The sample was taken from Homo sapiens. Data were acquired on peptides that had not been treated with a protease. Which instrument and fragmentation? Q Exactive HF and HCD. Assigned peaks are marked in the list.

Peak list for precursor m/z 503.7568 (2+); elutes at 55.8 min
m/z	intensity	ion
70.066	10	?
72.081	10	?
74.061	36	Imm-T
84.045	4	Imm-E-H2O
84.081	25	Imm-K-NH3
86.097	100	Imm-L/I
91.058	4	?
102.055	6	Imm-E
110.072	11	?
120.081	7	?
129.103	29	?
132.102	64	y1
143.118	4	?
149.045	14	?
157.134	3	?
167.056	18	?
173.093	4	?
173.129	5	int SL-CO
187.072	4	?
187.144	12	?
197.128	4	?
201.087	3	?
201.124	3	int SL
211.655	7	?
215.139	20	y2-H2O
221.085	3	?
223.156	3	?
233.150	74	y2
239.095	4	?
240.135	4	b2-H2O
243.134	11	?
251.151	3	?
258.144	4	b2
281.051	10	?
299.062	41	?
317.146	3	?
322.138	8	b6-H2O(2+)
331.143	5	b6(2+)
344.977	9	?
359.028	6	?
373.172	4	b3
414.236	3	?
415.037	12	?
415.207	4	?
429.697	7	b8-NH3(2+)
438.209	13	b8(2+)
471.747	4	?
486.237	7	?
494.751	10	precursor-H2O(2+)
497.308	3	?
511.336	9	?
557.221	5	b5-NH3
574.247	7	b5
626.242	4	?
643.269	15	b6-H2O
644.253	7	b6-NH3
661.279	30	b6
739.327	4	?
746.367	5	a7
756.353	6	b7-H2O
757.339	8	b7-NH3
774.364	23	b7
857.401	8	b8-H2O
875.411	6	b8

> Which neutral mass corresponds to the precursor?
The m/z less the proton mass (1.00728), all multiplied by 2, is 1005.499 Da.

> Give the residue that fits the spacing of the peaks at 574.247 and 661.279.
The spacing comes out at 87.032. That corresponds to serine (S), residue mass 87.032.

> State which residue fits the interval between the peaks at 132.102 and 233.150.
Observed 101.048, residue mass 101.048, matched to threonine (T).

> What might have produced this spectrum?
1) KEDSNSLTL - confident

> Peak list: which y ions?
y1 and y2.